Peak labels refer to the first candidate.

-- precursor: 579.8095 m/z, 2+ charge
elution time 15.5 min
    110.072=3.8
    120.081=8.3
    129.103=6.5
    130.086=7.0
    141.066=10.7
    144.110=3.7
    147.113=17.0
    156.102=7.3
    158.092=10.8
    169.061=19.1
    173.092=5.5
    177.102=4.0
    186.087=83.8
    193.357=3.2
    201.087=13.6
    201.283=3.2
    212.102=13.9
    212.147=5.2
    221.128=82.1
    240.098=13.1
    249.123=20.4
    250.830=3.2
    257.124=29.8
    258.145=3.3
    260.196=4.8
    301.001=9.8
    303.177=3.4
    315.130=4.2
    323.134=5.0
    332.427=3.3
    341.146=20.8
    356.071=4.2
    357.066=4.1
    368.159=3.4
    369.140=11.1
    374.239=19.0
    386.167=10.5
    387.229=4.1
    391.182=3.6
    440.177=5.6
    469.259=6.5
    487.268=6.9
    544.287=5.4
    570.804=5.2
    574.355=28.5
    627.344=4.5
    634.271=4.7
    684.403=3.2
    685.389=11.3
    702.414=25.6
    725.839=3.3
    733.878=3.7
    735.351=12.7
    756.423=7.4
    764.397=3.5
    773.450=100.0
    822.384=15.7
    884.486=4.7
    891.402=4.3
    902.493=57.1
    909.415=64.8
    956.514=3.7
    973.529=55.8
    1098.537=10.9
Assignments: 129.103 y1-H2O | 130.086 y1-NH3 | 147.113 y1 | 158.092 a2 | 169.061 b2-NH3 | 173.092 int. AE-CO | 186.087 b2 | 201.087 int. AE | 240.098 b3-NH3 | 257.124 b3 | 260.196 y2 | 315.130 int. NAE | 368.159 b4-H2O | 369.140 b4-NH3 | 374.239 y3 | 386.167 b4 | 387.229 y6++ | 440.177 b5-NH3 | 487.268 y8++ | 544.287 y9++ | 570.804 precursor-H2O++ | 574.355 y4 | 685.389 y5-NH3 | 702.414 y5 | 756.423 y6-NH3 | 773.450 y6 | 884.486 y7-H2O | 902.493 y7 | 973.529 y8
Ranking:
#1 ANAEAQK[+72.0211]NIK - good
Modifications: lactylation on K7
Elemental formula: C48H83N15O18
Monoisotopic mass: 1157.6041 Da
Mass error: +0.3 ppm
Share of listed intensity explained: 61%

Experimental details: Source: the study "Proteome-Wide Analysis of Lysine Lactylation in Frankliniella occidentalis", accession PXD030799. In terms of species, the sample is from Frankliniella sp. BIOUG14947-G11. Conditions of this sample: material: whole insect; extract: anti-lactyllysine immunoaffinity enrichment. The proteins had been digested by trypsin. The spectra come from Q Exactive HF, and fragmentation was by HCD.